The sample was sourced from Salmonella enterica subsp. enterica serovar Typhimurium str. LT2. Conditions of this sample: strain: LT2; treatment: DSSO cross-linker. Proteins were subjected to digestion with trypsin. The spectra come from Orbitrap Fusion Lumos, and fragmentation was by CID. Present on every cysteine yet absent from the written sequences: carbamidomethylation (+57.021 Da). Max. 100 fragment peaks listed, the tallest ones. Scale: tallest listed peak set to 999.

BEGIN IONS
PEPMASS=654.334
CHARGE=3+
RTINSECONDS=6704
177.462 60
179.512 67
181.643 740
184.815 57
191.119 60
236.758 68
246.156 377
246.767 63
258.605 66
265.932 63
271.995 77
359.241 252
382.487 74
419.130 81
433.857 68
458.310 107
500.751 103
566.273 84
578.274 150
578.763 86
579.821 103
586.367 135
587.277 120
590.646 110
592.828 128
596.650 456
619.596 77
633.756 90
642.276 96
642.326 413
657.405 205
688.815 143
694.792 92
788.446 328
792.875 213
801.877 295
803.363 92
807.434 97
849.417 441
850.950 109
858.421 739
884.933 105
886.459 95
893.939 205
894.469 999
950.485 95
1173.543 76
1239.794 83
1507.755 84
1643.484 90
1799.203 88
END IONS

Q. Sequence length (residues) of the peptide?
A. 17 amino acid residues.

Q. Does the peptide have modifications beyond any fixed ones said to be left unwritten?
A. Yes, the following: acetylation on the N-terminus.

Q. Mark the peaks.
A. {"246.156": "y2 +AR", "359.241": "y3 +I", "458.310": "y4 +V", "586.367": "y5 +Q", "657.405": "y6 +A", "788.446": "y7 +M", "579.821": "y10++ +EQI", "807.434": "y14++", "850.950": "y15++ +S", "894.469": "y16++ +S", "596.650": "y16+++", "803.363": "b7", "1173.543": "b10 +EQI"}

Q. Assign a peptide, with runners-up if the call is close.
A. (+42.01)-MSSNELVEQIMAQVIAR
ID confidence: 99%